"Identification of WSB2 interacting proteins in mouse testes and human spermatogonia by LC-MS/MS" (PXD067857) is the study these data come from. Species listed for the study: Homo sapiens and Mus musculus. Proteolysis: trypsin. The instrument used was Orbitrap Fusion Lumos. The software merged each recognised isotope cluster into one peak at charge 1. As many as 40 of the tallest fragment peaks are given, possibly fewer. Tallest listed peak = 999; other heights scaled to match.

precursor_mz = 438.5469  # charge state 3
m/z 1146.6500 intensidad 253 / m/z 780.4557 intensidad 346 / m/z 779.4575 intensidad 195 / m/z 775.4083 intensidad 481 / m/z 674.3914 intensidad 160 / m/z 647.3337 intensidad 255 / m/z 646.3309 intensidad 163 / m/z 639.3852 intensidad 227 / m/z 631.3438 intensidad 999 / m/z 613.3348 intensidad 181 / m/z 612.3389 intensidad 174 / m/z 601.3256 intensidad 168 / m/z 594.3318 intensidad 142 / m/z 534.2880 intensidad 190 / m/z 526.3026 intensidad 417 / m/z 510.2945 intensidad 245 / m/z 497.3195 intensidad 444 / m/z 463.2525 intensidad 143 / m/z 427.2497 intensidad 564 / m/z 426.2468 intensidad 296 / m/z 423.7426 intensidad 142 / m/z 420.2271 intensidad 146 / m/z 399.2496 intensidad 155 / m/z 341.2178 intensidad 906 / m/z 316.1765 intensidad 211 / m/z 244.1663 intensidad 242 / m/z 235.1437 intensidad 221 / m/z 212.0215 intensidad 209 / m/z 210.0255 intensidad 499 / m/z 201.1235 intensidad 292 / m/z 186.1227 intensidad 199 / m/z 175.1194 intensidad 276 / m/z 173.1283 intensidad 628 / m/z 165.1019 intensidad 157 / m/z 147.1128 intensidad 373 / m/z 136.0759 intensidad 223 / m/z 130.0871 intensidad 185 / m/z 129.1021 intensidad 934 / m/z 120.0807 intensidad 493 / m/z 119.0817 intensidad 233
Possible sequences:
1. TC[+57.0215]NVAHPATNTK 0.90
Formula: C53H88N18O19S | Matched intensity: 26% | Bonds covered: 5 of 11 | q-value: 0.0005 | Precursor neutral mass: 1312.619 Da | Termini: one end was not made by the enzyme | Order not fixed by the main ion series: T1-V4, A5-H6, T9-T11
Ion assignments: {"y6": 631.3438, "y1-H2O": 129.1021, "y1": 147.1128, "y6++": 316.1765, "y5": 534.2880, "y1-NH3": 130.0871, "y6-H2O": 613.3348, "y8++": 420.2271, "y4": 463.2525}